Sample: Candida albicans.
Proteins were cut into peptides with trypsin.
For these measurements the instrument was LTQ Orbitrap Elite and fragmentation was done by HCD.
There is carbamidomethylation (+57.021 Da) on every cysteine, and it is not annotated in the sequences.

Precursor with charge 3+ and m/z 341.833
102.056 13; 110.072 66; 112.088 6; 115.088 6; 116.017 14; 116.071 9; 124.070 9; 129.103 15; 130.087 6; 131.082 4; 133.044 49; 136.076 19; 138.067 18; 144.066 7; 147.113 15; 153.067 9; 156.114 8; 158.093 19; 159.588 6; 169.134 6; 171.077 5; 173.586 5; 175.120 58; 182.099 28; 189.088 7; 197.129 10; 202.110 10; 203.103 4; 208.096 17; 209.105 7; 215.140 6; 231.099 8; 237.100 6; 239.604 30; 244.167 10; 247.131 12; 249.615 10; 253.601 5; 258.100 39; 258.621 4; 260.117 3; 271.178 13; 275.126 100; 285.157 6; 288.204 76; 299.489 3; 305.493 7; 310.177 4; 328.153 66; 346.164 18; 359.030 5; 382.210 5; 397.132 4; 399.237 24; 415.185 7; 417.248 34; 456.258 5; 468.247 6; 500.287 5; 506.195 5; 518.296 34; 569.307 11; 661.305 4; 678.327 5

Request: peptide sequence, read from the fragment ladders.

In neutral form, the 3+ precursor at m/z 341.833 has a mass of 1022.477 Da.

The y-ion series, read from the C-terminus, with a start of 19.018 (water plus a proton):
y1 175.120: +156.102 = R
y2 288.204: +113.084 = L/I
y3 417.248: +129.044 = E
y4 518.296: +101.048 = T
y5 678.327: +160.031 = C(+57.02)
From the final y ion to the whole peptide (MH+): 345.16 = an unresolved gap

b ladder (N-terminus first), start = proton (1.007):
b2 275.126: +274.119 = a gap consistent with H + H
b3 346.164: +71.038 = A
b4 506.195: +160.031 = C(+57.02)

What the steps support is [gap 274.119]ACTELR; they leave the rest open. I and L are not distinguished.

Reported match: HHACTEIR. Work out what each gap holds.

The gap of 274.119 is HH, calculated 274.118.
Whole peptide: calculated 1022.472 Da, measured 1022.477.

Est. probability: 99%
Marked peaks:
m/z 102.056: immonium E
m/z 110.072: immonium H
m/z 112.088: immonium R-NH3
m/z 133.044: immonium C(cam)
m/z 138.067: b2^2
m/z 158.093: y1-NH3
m/z 173.586: b3^2
m/z 175.120: y1
m/z 203.103: internal TE-CO
m/z 209.105: internal HA
m/z 231.099: internal TE
m/z 247.131: a2
m/z 253.601: b4^2
m/z 271.178: y2-NH3
m/z 275.126: b2
m/z 288.204: y2
m/z 328.153: b3-H2O
m/z 346.164: b3
m/z 399.237: y3-H2O
m/z 417.248: y3
m/z 500.287: y4-H2O
m/z 506.195: b4
m/z 518.296: y4
m/z 661.305: y5-NH3
m/z 678.327: y5